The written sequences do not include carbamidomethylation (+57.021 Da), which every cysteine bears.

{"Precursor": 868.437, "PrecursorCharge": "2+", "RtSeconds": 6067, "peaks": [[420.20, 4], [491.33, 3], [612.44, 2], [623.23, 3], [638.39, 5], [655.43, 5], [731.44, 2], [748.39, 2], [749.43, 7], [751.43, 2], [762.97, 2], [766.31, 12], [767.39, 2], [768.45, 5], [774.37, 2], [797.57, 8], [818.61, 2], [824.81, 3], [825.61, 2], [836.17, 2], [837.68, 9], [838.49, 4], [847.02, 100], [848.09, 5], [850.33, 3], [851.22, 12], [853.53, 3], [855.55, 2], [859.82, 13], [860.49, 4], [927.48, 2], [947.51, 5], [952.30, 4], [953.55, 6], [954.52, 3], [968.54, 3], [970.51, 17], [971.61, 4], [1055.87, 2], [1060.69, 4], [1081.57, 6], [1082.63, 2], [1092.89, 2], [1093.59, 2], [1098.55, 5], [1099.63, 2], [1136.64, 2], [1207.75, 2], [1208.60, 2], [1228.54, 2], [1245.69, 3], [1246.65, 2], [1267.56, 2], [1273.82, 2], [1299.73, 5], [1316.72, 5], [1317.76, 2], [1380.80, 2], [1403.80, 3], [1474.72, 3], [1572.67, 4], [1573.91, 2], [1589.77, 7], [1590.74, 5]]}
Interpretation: (carb)-VGRLGELSDQFASADK (high, 85%)
PTMs: carbamylation on the N-terminus; Formula: C73H118N22O27; Calculated monoisotopic mass: 1734.8537 Da; Matched intensity: 38%; From protein: FMN-dependent NADH:quinone oxidoreductase 2 (azoR2, O32224); Position in protein: 80-95; Taxon: Bacillus subtilis; Order taken from the database: G2-R3, G5-E6
Assigned peaks: 970.51 b9 | 766.31 y7 | 797.57 y15(2+) | 1589.77 b15 | 749.43 y7-NH3 | 953.55 b9-NH3 | 1316.72 b12 | 1098.55 b10 | 1590.74 b15 iso1 | 655.43 b6 | 768.45 b7 | 1299.73 b12-NH3 | 1572.67 b15-NH3 | 971.61 b9 iso1 | 420.20 y4 | 1403.80 b13 | 491.33 y5 | 1245.69 b11 | 1474.72 b14 | 968.54 y9 | 954.52 b9-NH3 iso1 | 1267.56 y12 | 1246.65 b11 iso1 | 767.39 y7 iso1 | 1380.80 y13 | 1099.63 b10 iso1 | 855.55 b8 | 751.43 b7-NH3 | 748.39 y7-H2O | 1317.76 b12 iso1

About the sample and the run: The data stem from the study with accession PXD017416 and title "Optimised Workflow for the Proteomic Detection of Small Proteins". The sample under study is from Bacillus subtilis subsp. subtilis str. 168. Conditions of this sample: strain: 168 trp+; material: cells; extract: Lys-C digest; method: LTQ Orbitrap Elite, CID. Note that fragmentation was by CID. Expect fragment mass errors of up to 0.5 m/z.